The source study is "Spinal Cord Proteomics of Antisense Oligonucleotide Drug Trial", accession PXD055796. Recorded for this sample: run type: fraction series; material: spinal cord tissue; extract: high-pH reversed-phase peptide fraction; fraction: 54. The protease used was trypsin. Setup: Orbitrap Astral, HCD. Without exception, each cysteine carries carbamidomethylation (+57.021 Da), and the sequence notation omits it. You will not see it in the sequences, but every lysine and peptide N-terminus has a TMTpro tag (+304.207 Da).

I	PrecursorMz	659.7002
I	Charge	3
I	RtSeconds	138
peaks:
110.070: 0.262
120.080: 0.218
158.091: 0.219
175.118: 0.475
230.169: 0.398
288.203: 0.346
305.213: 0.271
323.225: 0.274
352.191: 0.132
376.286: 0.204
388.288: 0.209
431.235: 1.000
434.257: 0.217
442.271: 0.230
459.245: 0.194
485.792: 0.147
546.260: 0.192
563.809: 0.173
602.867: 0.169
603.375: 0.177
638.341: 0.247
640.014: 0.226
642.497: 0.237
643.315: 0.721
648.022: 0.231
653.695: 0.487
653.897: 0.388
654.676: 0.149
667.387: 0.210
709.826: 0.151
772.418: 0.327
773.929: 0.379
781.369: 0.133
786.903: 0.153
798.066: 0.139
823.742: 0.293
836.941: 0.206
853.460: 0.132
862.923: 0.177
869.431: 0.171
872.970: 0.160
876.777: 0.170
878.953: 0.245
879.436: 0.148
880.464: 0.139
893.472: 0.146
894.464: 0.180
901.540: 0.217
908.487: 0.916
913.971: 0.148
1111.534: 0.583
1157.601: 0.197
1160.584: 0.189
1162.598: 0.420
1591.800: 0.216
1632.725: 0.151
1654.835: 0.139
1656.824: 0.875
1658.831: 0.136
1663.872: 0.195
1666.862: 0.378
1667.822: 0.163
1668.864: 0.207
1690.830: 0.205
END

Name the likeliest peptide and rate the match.
EKPLEEPDAQGR (99%)

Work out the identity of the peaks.
158.091 y1-NH3; 175.118 y1; 305.213 tag ion; 431.235 y4; 434.257 b1; 546.260 y5; 603.375 b5++; 643.315 y6; 653.695 parent-H2O+++; 772.418 y11++; 773.929 b8++; 893.472 b11-NH3++; 1111.534 y10

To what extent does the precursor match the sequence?
The error is -1.8 ppm, given a calculated m/z of 659.7014.